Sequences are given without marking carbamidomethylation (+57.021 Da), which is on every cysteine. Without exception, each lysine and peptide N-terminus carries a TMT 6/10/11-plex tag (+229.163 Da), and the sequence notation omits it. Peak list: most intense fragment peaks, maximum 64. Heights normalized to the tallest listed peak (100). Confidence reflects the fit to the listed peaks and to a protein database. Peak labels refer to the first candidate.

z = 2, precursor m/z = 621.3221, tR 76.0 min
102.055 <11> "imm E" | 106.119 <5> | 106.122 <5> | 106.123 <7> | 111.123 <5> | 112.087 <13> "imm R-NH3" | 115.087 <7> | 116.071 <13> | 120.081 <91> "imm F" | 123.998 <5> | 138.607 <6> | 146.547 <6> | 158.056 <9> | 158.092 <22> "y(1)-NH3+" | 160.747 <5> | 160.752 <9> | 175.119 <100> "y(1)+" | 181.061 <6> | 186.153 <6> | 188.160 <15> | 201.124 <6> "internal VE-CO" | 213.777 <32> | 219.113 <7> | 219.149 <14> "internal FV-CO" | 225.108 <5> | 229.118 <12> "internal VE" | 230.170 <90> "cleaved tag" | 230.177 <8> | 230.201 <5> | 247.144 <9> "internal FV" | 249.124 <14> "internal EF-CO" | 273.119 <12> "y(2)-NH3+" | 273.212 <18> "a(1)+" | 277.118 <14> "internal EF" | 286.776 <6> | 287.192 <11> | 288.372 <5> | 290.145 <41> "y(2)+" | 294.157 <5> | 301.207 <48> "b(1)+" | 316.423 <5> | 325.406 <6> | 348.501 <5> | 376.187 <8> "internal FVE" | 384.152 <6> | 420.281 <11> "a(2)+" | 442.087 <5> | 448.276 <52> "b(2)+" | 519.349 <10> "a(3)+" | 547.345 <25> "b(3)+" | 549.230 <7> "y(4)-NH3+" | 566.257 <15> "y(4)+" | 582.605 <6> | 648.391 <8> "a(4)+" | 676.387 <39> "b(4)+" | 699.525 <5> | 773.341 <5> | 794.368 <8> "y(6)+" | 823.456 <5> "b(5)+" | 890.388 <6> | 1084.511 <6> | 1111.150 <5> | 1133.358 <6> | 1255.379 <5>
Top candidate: AFVEFEDR (0.99)
Modifications: only the fixed ones | Molecular formula: C54[13C]4H85N12[15N]O17 | Explained intensity: 72% | Cleavages seen: 7 of 7 | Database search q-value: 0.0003 | Observed mass: 1240.630 Da | Termini: one end was not made by the enzyme | Stretches of unproven order: none

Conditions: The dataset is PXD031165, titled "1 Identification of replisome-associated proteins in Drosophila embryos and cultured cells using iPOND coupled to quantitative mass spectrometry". The sample was prepared from Drosophila melanogaster. Conditions of this sample: material: whole embryos; time: 3-5 h after egg laying (post-MZT); extract: iPOND streptavidin pull-down of EdU-labelled nascent chromatin; multiplexed conditions: EdU pulse and thymidine chase replicates. Enzyme used for proteolysis: trypsin. Tandem mass spectra were obtained by HCD.